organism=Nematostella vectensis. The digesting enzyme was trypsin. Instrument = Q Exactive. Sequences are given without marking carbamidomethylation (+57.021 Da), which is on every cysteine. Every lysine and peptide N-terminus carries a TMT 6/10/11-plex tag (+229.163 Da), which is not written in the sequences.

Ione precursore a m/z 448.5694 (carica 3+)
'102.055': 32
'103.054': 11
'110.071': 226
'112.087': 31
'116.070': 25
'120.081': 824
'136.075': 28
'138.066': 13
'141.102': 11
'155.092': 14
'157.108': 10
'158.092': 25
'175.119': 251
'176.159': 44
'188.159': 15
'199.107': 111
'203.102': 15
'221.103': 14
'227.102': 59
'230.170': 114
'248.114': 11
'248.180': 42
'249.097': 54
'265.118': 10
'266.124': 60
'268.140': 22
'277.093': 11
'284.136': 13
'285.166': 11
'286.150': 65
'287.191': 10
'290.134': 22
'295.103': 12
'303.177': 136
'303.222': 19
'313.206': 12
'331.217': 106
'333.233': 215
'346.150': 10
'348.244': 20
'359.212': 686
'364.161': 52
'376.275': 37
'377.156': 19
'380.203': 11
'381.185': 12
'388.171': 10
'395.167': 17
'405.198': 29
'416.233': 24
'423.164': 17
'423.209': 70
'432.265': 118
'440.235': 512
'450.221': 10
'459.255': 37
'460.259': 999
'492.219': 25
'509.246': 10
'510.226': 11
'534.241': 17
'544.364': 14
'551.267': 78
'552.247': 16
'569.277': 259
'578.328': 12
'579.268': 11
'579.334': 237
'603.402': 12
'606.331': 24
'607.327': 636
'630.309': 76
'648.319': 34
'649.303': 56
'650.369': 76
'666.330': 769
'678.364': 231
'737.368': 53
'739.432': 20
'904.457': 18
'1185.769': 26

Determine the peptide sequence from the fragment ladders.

The precursor's neutral mass is 1342.686 Da, given m/z 448.5694 and charge 3+.

y series | from C-terminus | start H2O + H+ (19.018):
y1 175.119: +156.101 = R
y2 303.177: +128.058 = Q
y3 440.235: +137.058 = H
y4 569.277: +129.042 = perhaps E
y5 666.330: +97.053 = P
y6 737.368: +71.038 = A
Last y -> MH+ (whole peptide): 606.33 = residues left unassigned

b series from the N-terminal end, starting value H+ (1.007):
b1 331.217: +330.210 = T with the terminal +229.16
b2 460.259: +129.042 = E
b3 607.327: +147.068 = F
b4 678.364: +71.037 = A
b6 904.457: +226.093 = tentatively E + P, order unknown
MH+ minus water minus the last b ion: 421.23 = residues left unassigned

The steps fix TEFAP(129.042 Da)HQR, where a mass stands for residues that they leave open.

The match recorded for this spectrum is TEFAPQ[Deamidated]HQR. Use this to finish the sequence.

Q[Deamidated] weighs 129.043, for the gap of 129.042.
Peptide mass: 1342.683 Da (calculated).

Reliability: high, 99%
Explained peaks:
102.055: imm. E
110.071: imm. H
112.087: imm. R-NH3
120.081: imm. F
157.108: y(1)-H2O
158.092: y(1)-NH3
175.119: y(1)
199.107: internal PQ[Deamidated]-CO
227.102: internal PQ[Deamidated]
230.170: whole tag
266.124: internal HQ
285.166: y(2)-H2O
286.150: y(2)-NH3
303.177: y(2)
303.222: a(1)
331.217: b(1)
364.161: internal PQ[Deamidated]H
395.167: internal Q[Deamidated]HQ
423.209: y(3)-NH3
432.265: a(2)
440.235: y(3)
460.259: b(2)
492.219: internal PQ[Deamidated]HQ
551.267: y(4)-H2O
552.247: y(4)-NH3
569.277: y(4)
579.334: a(3)
607.327: b(3)
649.303: y(5)-NH3
650.369: a(4)
666.330: y(5)
678.364: b(4)
737.368: y(6)
904.457: b(6)